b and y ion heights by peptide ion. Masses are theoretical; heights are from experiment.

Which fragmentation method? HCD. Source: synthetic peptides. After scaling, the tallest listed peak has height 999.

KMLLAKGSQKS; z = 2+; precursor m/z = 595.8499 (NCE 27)
234.145 (108) y2
260.143 (101) b2
373.227 (155) b3
466.282 (111) y9++
486.311 (187) b4
506.257 (121) y5
531.802 (249) y10++
543.329 (999) b10++
557.348 (182) b5
634.352 (161) y6
685.443 (105) b6
705.389 (318) y7
818.473 (254) y8
931.557 (463) y9
957.555 (269) b9
1062.598 (323) y10

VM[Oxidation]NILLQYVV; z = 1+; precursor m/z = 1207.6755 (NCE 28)
247.111 (269) b2
361.154 (434) b3
474.238 (999) b4
587.322 (843) b5
700.406 (670) b6
828.465 (716) b7
991.528 (926) b8
1090.597 (313) b9

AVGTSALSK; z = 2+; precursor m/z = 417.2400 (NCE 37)
147.113 (240) y1
171.113 (509) b2
228.134 (48) b3
234.145 (999) y2
329.182 (22) b4
347.229 (477) y3
416.214 (16) b5
418.266 (213) y4
505.298 (288) y5
606.346 (115) y6
663.367 (922) y7
762.436 (32) y8

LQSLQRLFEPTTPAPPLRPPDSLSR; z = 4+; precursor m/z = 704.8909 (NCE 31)
175.119 (64) y1
242.150 (222) b2
329.182 (47) b3
363.716 (19) b6++
412.235 (259) y11+++
420.259 (10) b7++
462.267 (163) y4
468.265 (55) y13+++
493.793 (17) b8++
501.947 (19) y14+++
558.314 (39) b9++
567.981 (31) y16+++
569.322 (87) y10++
570.325 (22) b5
606.840 (11) b10++
617.849 (450) y11++
653.367 (99) y12++
674.347 (18) y6
701.894 (999) y13++
707.888 (8) b12++
726.426 (40) b6
749.746 (20) y20+++
752.418 (186) y14++
756.414 (14) b13++
771.400 (62) y7
792.432 (71) y21+++
802.941 (98) y15++
830.127 (41) y22+++
839.510 (26) b7
851.468 (346) y16++
852.471 (134) b23+++
859.138 (519) y23+++
901.824 (42) y24+++
915.989 (40) y17++
927.501 (8) y8
986.578 (51) b8
989.523 (18) y18++
1046.065 (9) y19++
1115.621 (225) b9
1313.721 (13) b11
1414.769 (38) b12

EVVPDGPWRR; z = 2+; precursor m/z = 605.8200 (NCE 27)
175.119 (124) y1
229.118 (184) b2
328.187 (81) b3
336.190 (999) y5++
442.230 (216) y7++
491.764 (64) y8++
540.266 (56) b5
541.299 (129) y9++
671.374 (241) y5
883.453 (85) y7
1036.521 (63) b9

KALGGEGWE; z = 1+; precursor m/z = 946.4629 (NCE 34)
148.060 (204) y1
200.139 (267) b2
313.223 (673) b3
334.140 (726) y2
370.245 (489) b4
391.161 (237) y3
427.266 (456) b5
556.309 (999) b6
613.330 (472) b7
634.247 (178) y6
799.410 (216) b8

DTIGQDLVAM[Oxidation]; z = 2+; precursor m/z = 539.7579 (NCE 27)
166.053 (999) y1
217.082 (167) b2
237.090 (911) y2
330.166 (65) b3
336.159 (154) y3
387.187 (40) b4
449.243 (23) y4
515.246 (44) b5
564.270 (26) y5
630.273 (75) b6
692.328 (24) y6
743.357 (110) b7
749.350 (111) y7
842.425 (94) b8
862.434 (82) y8
913.463 (98) b9